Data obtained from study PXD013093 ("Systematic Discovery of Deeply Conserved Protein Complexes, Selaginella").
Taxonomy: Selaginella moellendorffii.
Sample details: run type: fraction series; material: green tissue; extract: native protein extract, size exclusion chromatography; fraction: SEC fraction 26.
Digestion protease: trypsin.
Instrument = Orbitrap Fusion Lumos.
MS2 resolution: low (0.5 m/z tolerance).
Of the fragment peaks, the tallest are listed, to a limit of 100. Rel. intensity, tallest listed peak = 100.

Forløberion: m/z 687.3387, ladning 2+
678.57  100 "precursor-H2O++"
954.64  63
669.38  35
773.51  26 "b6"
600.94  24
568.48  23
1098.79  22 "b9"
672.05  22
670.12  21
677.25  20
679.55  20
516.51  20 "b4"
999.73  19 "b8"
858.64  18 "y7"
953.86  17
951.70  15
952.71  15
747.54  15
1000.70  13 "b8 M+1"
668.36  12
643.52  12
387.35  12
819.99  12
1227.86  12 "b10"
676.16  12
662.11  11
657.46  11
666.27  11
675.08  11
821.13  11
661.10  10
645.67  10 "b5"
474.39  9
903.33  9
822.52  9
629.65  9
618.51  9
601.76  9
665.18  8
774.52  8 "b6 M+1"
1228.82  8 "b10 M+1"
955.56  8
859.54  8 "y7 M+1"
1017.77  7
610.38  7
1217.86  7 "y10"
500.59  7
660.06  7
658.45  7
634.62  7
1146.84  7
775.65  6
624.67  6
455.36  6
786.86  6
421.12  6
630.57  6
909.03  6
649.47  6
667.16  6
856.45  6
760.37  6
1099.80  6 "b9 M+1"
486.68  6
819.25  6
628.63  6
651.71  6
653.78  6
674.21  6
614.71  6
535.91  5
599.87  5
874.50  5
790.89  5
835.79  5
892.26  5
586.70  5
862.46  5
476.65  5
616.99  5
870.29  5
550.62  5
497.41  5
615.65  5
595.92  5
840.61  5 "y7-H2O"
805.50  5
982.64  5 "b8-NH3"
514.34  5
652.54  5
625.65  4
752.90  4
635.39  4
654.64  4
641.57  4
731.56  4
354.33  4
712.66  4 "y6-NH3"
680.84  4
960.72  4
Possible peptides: {"RPFDEQPEVEK": "confident, 99%"}
Modifications: none
Calculated monoisotopic mass: 1372.6623 Da
Order taken from the database: P2-D4, P7-E8